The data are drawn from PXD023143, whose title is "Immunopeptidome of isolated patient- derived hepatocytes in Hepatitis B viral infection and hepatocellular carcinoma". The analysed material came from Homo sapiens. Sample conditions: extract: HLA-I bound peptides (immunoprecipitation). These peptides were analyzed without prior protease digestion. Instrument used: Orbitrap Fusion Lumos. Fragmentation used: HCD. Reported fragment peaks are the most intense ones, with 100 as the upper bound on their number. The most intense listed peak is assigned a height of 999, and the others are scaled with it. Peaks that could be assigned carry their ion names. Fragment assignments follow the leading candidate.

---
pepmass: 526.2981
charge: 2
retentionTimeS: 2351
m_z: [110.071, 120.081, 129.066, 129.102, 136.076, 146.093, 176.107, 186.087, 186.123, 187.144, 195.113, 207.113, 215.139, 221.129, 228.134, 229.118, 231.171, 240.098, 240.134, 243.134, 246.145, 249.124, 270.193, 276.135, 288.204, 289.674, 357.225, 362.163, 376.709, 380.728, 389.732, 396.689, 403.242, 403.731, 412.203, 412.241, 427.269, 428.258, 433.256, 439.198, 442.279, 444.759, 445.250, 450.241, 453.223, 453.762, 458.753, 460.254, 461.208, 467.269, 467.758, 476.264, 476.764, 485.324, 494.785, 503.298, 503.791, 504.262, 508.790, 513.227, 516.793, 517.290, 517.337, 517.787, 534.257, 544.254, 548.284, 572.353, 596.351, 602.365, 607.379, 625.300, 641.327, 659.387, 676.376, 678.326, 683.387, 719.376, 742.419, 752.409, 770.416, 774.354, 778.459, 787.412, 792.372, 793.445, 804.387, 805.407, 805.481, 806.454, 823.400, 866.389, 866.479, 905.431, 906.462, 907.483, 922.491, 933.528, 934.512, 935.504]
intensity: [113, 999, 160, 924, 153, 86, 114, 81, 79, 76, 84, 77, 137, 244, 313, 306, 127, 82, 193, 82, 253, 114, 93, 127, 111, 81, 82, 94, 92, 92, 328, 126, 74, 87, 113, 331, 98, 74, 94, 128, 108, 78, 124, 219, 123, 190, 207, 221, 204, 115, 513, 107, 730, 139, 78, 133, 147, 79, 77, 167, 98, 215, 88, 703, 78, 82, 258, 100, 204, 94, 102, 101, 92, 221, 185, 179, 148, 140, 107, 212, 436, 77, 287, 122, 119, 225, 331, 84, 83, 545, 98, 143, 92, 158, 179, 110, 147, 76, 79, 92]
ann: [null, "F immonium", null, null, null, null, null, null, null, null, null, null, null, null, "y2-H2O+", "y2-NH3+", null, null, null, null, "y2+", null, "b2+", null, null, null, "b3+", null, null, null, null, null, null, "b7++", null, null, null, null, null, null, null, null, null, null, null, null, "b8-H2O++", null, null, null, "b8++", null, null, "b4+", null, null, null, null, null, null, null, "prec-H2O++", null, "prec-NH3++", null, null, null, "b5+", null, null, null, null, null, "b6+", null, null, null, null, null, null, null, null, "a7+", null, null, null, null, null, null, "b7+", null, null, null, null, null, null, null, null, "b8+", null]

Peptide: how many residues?
Peptide length = 9 residues.

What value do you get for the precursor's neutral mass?
1050.582 Da, i.e. (m/z − 1.00728) × 2.

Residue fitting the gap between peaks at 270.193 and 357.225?
The spacing comes out at 87.032. That corresponds to serine (S), residue mass 87.032.

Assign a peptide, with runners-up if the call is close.
RISKSSFQV
Conf.: near certain, 99%
Also possible: none in contention
Another precursor seems to contribute: KEFEGKTLV, 2+, precursor 525.80. Ions: 231.171 -> y2+; 517.337 -> y5+; 534.257 -> b4+; 719.376 -> b6+; 793.445 -> y7+; 922.491 -> y8+